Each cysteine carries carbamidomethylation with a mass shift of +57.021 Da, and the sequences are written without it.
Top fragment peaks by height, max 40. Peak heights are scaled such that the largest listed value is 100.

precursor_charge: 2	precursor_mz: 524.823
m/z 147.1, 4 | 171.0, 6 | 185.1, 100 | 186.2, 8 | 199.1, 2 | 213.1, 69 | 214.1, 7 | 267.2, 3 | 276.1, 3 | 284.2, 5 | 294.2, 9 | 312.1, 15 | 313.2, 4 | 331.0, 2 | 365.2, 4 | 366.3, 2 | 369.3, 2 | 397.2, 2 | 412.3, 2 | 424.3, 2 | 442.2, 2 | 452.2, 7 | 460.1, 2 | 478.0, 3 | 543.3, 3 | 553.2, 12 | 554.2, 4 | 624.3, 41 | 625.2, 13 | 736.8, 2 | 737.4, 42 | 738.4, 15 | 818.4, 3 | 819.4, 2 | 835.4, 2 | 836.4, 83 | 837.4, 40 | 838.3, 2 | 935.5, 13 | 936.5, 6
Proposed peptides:
1. IVVIATSAFK [firm]
Modifications: none; Backbone bonds with an ion: 8 of 9; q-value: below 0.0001; Protein match: CoA binding domain protein (HMPREF0389_00226, D6GRM0); Protein positions: 104-113; Species: Filifactor alocis
Peak labels: 147.1 y1 +K, 365.2 y3 +AF, 452.2 y4 +S, 553.2 y5 +T, 624.3 y6 +A, 737.4 y7 +I, 369.3 y7(2+), 836.4 y8 +V, 935.5 y9 +V, 213.1 b2 +IV, 312.1 b3 +V, 276.1 y2-H2O, 818.4 y8-H2O, 185.1 a2, 284.2 a3, 397.2 a4, 294.2 b3-H2O or y2, 554.2 y5 13C, 625.2 y6 13C, 738.4 y7 13C, 837.4 y8 13C, 936.5 y9 13C

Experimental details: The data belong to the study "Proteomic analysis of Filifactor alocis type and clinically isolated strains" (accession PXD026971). Sample organism: Filifactor alocis. Recorded for this sample: material: cells; medium: fastidious anaerobe agar; time: 3 days; extract: tryptic digest (PreOmics iST). The proteins had been digested by trypsin. Acquired on Orbitrap Fusion with HCD. Fragment masses are of low resolution, good to about 0.5 m/z.